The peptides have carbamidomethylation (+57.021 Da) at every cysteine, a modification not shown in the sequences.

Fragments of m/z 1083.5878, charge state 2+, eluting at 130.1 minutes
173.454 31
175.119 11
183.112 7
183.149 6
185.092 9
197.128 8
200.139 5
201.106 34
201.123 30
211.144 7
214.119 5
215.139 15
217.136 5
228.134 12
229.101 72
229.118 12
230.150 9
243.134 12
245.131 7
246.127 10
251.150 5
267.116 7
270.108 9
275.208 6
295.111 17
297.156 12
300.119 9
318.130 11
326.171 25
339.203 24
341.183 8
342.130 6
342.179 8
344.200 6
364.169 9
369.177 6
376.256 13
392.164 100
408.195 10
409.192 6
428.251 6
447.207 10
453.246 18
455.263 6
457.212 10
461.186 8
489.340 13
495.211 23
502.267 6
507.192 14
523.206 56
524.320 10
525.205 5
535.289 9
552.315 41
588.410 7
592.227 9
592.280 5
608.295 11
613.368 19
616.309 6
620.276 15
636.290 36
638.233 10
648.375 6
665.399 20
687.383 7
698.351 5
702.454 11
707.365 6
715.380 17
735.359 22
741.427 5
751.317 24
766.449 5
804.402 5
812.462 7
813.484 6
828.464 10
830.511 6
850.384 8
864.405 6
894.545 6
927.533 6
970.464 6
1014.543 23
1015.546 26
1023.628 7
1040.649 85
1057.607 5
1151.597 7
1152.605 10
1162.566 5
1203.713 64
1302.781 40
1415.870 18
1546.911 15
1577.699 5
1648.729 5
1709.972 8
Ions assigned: a2 (201.123) | b2 (229.118) | y2 (275.208) | b3 (326.171) | internal PLQ (339.203) | internal QNV (342.179) | internal MIV (344.200) | y3 (376.256) | internal PMY (392.164) | internal YMI (408.195) | internal NVIT (428.251) | internal PLQN (453.246) | internal LQNV (455.263) | b4 (457.212) | y4 (489.340) | internal YPLQ (502.267) | internal PMYM (523.206) | internal PLQNV (552.315) | y5 (588.410) | a5 (592.280) | b5 (620.276) | internal PMYMI (636.290) | internal PLQNVI (665.399) | y6 (702.454) | internal PMYMIV (735.359) | b6 (751.317) | y7-NH3 (813.484) | y7 (830.511) | b7 (864.405) | y9-NH3 (1023.628) | y9 (1040.649) | y10 (1203.713) | y11 (1302.781) | y12 (1415.870) | y13 (1546.911) | y14 (1709.972)
Suggested sequence: DIPMYMIVYPLQNVITKK
Reliability: near certain
Mods: none | Elemental formula: C101H164N22O26S2 | Monoisotopic mass: 2165.1629 Da | Matched intensity: 53% | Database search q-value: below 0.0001 | From protein: ABC transporter, substrate-binding protein, family 5 (oppA3, D5RBV3) | Position in protein: 472-489 | Species: Fusobacterium nucleatum | Observed mass: 2165.161 Da

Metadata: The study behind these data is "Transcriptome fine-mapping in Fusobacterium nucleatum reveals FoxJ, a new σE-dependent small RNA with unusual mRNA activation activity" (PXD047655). Material from Fusobacterium nucleatum subsp. nucleatum ATCC 23726 was analysed. Sample conditions: strain: ATCC 23726; material: cells; genome: NZ_CP028109.1. Proteins were proteolysed with trypsin. Instrument = Orbitrap Fusion; fragmentation = HCD.